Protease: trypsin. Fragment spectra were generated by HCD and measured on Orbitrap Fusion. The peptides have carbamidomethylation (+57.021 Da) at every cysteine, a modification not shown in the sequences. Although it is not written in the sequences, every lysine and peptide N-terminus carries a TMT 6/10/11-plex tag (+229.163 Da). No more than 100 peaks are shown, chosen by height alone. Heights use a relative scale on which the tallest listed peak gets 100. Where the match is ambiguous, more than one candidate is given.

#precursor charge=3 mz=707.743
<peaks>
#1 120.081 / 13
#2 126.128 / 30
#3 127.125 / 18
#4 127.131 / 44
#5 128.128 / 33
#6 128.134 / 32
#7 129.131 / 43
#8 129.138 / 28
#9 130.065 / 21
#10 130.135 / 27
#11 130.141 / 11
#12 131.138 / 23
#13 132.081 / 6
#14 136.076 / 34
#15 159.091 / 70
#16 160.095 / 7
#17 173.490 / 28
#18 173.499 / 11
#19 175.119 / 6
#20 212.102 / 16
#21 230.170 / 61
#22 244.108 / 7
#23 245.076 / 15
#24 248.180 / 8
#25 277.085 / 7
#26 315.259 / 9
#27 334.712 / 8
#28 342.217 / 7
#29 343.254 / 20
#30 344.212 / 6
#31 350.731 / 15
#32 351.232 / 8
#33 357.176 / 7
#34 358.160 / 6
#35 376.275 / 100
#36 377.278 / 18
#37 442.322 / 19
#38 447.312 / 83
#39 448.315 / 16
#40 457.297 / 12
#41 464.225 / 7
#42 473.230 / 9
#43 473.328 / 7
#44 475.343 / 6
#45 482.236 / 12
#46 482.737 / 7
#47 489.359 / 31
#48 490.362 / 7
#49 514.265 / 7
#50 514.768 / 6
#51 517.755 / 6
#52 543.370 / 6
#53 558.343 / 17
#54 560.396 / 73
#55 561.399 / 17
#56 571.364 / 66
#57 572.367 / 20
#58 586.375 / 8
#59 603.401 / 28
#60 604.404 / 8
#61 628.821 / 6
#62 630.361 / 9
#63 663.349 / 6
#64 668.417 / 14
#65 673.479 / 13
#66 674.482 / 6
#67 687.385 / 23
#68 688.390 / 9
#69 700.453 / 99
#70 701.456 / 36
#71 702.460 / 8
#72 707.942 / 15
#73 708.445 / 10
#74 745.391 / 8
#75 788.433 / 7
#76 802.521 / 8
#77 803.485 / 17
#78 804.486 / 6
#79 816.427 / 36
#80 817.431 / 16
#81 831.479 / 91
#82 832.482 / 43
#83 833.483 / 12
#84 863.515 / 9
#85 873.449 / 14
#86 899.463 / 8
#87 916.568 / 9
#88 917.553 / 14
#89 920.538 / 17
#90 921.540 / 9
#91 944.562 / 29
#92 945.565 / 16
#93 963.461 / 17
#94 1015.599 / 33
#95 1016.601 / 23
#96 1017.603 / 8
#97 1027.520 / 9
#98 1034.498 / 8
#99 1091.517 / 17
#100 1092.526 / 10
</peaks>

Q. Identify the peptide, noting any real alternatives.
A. IVEPYIAWGYPNLK 0.99

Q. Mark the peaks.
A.
y1	376.275
y2	489.359
y3	603.401
y4	700.453
y4(2+)	350.731
y5	863.515
y6	920.538
b1	343.254
b2	442.322
b3	571.364
b4	668.417
b5	831.479
b6	944.562
b7	1015.599
y3-NH3	586.375
y4-NH3(2+)	342.217
a1	315.259
a3	543.370
a5	803.485
a6	916.568
PN internal	212.102
WG internal	244.108
Imm-Y	136.076
Imm-W	159.091
intact tag	230.170
reporter	126.128
reporter	127.125
reporter	127.131
reporter	128.128
reporter	128.134
reporter	129.131
reporter	129.138
reporter	130.135
reporter	130.141
reporter	131.138
Imm-W iso1	160.095
y4(2+) iso1	351.232
y1 iso1	377.278
y2 iso1	490.362
b3 iso1	572.367
y3 iso1	604.404
y4 iso1	701.456
y4 iso2	702.460
a5 iso1	804.486
b5 iso1	832.482
b5 iso2	833.483
y6 iso1	921.540
b6 iso1	945.565
b7 iso1	1016.601
b7 iso2	1017.603
Further peaks fit a co-eluting peptide: NLTEEM(ox)AGLDEIIAK/3 at m/z 707.72, with y2 447.312, b2 457.297, b3 558.343, y3 560.396, y4 673.479, b4 687.385, y5 802.521, b5 816.427, y6 917.553, b6 963.461, b7 1034.498, b8 1091.517